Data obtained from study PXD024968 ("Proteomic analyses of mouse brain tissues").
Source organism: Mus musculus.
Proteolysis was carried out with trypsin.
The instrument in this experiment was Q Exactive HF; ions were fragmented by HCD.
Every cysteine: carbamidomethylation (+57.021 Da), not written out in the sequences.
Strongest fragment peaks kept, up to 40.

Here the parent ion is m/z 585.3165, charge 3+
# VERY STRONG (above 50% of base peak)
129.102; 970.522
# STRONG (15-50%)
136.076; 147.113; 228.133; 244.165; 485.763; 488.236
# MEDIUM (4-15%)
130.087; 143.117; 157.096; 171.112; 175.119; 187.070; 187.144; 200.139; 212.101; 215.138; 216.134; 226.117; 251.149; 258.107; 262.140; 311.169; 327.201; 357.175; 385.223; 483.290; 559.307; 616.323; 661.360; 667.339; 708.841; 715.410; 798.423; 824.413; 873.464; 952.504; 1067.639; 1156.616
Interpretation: VGLGEAASVPGTVKPEDK (near certain, 99%)
PTMs: none; Error: +1.1 ppm; Share of listed intensity explained: 68%; Neutral mass: 1752.928 Da
Interpreted peaks: y1 = 147.11 | y2 = 262.14 | y4 = 488.24 | y5 = 616.32 | y8 = 873.46 | y9 = 970.52 | y9²⁺ = 485.76 | y11 = 1156.62 | b2 = 157.10 | b4 = 327.20 | y1-NH3 = 130.09 | y7-H2O = 798.42 | y9-H2O = 952.50 | b8-H2O = 667.34 | a2 = 129.10 | internal GL-CO = 143.12 | internal GL = 171.11 | internal GE = 187.07 | internal GLG = 228.13 | internal GEA = 258.11 | internal GLGE = 357.18 | internal PGTVK = 483.29